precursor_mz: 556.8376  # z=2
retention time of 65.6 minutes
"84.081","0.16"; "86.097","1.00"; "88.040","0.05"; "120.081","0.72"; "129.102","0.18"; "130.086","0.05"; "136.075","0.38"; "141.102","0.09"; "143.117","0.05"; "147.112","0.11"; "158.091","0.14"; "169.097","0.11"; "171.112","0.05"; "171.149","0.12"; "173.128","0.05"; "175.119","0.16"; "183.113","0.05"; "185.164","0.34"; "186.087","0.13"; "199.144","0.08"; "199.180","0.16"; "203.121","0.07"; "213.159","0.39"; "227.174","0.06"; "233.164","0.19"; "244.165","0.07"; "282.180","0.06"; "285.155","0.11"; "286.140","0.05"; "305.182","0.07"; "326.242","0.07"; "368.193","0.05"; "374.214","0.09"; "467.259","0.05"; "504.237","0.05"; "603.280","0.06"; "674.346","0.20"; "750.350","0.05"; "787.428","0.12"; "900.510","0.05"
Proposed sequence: LLVLGLDNAGK, firm, 99%
Chemical formula: C50H89N13O15
Intensity explained: 37%
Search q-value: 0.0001
Precursor neutral mass: 1111.661 Da
Order taken from the database: G5-L6, D7-G10
Peak identities: immonium K-NH3 84.081 | immonium L/I 86.097 | immonium D 88.040 | y1-H2O 129.102 | y1-NH3 130.086 | y1 147.112 | a2 199.180 | b2 227.174 | int(GLD) 286.140 | b3 326.242 | y5 504.237 | y7 674.346 | y8 787.428
Looks chimeric with: NAVVTVPAYFNDAQR (3+, m/z 555.62): y1 175.119 | b2 186.087 | b3 285.155 | y3 374.214 | y5 603.280 | y6 750.350

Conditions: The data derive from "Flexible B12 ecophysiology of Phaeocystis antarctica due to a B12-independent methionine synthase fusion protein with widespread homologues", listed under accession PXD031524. The material is from Phaeocystis antarctica. Digested with trypsin. Instrument of acquisition: Q Exactive.